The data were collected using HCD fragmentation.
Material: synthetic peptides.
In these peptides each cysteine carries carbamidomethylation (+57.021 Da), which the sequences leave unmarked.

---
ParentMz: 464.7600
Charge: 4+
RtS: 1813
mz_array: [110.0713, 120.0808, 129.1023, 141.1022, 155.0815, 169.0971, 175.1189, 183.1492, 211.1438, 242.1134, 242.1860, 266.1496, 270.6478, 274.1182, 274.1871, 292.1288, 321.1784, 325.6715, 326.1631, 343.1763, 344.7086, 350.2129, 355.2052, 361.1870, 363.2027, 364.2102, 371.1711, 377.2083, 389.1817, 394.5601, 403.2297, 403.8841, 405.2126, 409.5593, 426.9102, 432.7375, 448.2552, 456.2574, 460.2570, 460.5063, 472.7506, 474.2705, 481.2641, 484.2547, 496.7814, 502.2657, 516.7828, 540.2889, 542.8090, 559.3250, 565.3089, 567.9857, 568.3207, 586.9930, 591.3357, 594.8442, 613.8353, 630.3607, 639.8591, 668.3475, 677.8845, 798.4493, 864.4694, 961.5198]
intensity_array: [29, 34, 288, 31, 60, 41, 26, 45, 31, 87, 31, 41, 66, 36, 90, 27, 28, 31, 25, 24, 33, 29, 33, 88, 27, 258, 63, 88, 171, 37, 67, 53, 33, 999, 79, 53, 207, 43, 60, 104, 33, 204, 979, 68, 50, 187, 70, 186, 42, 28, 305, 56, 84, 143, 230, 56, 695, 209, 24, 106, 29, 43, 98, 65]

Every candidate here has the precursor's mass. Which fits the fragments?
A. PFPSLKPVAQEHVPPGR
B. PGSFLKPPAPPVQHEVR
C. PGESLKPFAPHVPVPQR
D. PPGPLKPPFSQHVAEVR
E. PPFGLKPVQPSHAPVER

B - PGSFLKPPAPPVQHEVR. b and y ions with a match: 2 for A, 28 for B, 4 for C, 5 for D and 3 for E.

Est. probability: 99%
Annotation:
  175.1189 y1+
  274.1871 y2+
  403.2297 y3+
  540.2889 y4+
  270.6478 y4++
  668.3475 y5+
  864.4694 y7+
  432.7375 y7++
  961.5198 y8+
  481.2641 y8++
  321.1784 y8+++
  516.7828 y9++
  565.3089 y10++
  377.2083 y10+++
  613.8353 y11++
  409.5593 y11+++
  677.8845 y12++
  567.9857 y15+++
  586.9930 y16+++
  155.0815 b2+
  242.1134 b3+
  389.1817 b4+
  502.2657 b5+
  630.3607 b6+
  364.2102 b7++
  448.2552 b9++
  496.7814 b10++
  594.8442 b12++
  325.6715 y5-H2O++
  326.1631 y5-NH3++
  472.7506 y8-NH3++
  371.1711 b4-H2O+
  484.2547 b5-H2O+
  355.2052 b7-H2O++
  361.1870 a4+
  474.2705 a5+
  460.2570 parent-H2O++++
  460.5063 parent-NH3++++
  141.1022 internal-PA-CO
  169.0971 internal-PA
  242.1860 internal-LK
  266.1496 internal-PPA
  274.1182 internal-GSF-H2O
  292.1288 internal-GSF
  363.2027 internal-PPAP
  405.2126 internal-GSFL
  559.3250 internal-PPAPPV
  110.0713 immonium H
  120.0808 immonium F
  568.3207 y15+++ isotope